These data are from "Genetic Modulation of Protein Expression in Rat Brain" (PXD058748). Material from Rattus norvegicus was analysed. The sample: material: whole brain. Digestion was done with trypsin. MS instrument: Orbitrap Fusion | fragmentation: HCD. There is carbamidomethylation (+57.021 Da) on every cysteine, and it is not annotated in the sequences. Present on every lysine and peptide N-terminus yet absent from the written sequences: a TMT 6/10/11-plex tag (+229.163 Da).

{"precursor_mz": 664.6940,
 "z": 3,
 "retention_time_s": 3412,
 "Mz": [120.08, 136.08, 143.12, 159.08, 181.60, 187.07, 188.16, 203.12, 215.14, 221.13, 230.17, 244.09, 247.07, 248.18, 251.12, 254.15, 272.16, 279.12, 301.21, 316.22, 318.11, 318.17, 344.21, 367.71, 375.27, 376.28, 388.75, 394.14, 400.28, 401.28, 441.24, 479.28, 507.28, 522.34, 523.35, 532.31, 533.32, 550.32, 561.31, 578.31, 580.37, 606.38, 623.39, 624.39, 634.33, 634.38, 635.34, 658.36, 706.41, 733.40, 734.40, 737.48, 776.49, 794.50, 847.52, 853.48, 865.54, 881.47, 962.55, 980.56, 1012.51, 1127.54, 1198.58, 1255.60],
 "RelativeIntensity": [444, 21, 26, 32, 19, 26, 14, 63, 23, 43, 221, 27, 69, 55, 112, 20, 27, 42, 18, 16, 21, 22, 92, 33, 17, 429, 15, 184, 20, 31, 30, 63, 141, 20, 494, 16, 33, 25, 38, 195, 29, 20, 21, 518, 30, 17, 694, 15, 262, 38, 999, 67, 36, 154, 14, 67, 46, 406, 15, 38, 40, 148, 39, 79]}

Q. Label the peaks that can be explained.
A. immonium F (120.08) | immonium Y (136.08) | int DA-CO (159.08) | int DA (187.07) | int LT (215.14) | intact tag (230.17) | int DAG (244.09) | int MD (247.07) | int FM-CO (251.12) | int GLT-H2O (254.15) | int GLT (272.16) | int FM (279.12) | a1+ (316.22) | int MDA (318.11) | b1+ (344.21) | y1+ (376.28) | y5-H2O++ (388.75) | int FMD (394.14) | a2+ (479.28) | b2+ (507.28) | y2+ (523.35) | a3+ (550.32) | b3+ (578.31) | y3-H2O+ (606.38) | y3+ (624.39) | b4+ (635.34) | a5+ (706.41) | b5+ (734.40) | y4+ (737.48) | y5-H2O+ (776.49) | y5+ (794.50) | y6-H2O+ (847.52) | a6+ (853.48) | y6+ (865.54) | b6+ (881.47) | y7-H2O+ (962.55) | y7+ (980.56) | b7+ (1012.51) | b8+ (1127.54) | b9+ (1198.58) | b10+ (1255.60)

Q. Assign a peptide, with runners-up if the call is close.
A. NYAGVFMDAGLTFK
Assignment confidence: 0.99
Also possible: n/a